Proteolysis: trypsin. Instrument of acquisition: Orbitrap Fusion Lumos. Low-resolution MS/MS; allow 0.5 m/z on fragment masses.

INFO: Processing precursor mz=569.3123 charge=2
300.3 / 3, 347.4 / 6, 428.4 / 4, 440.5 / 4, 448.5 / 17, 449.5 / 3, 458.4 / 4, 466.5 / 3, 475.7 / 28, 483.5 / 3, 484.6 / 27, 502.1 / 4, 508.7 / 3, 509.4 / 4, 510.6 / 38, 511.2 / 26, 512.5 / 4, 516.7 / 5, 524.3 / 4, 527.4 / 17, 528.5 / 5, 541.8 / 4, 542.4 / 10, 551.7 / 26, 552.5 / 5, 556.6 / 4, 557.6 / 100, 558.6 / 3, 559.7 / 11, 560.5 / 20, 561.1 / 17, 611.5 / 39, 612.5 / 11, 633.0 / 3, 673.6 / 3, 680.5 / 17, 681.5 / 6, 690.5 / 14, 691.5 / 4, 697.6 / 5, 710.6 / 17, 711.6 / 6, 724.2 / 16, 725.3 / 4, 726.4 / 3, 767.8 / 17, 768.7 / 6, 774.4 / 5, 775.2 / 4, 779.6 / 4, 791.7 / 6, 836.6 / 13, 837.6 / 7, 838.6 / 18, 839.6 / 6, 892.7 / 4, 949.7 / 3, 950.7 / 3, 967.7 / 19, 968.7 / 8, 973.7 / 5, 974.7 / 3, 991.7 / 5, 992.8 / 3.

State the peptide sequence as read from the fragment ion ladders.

In neutral form, the 2+ precursor at m/z 569.3123 has a mass of 1136.610 Da.

The y ladder begins at 19.018 (water plus a proton) and is read from the C-terminus:
y 347.4: +328.4 = a stretch that the mass alone does not identify
y 448.5: +101.1 = T
y 611.5: +163.0 = Y
y 710.6: +99.1 = V
y 838.6: +128.0 = K/Q
y 967.7: +129.1 = E
Final y -> MH+: 169.9 = a gap (could be A + V, or G + L/I, in either order)

The b ions, taken from the N-terminus, build up from a proton (1.007):
b 300.3: +299.3 = a gap (could be L/I + W, in either order)
b 428.4: +128.1 = K/Q
b 527.4: +99.0 = V
b 690.5: +163.1 = Y
b 791.7: +101.2 = T
b 892.7: +101.0 = T
b 991.7: +99.0 = V
Delta mass, final b ion to full peptide (MH+ minus water): 127.9 = K/Q

Reading, N- to C-terminus: {169.9}E(K/Q)VYTTV(K/Q) (unresolved stretches are given as masses).

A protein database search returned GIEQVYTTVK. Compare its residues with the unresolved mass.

169.9: GI, 170.106 by calculation
The whole peptide comes to 1136.608 Da, against 1136.610 measured.

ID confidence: very strong, 99%
Annotation:
347.4: y_3
448.5: y_4
611.5: y_5
710.6: y_6
838.6: y_7
967.7: y_8
484.6: y_8^2
300.3: b_3
428.4: b_4
527.4: b_5
690.5: b_6
791.7: b_7
892.7: b_8
991.7: b_9
949.7: y_8-H2O
475.7: y_8-H2O^2
509.4: b_5-H2O
973.7: b_9-H2O
560.5: parent-H2O^2
449.5: y_4+i
528.5: b_5+i
612.5: y_5+i
691.5: b_6+i
711.6: y_6+i
839.6: y_7+i
968.7: y_8+i
992.8: b_9+i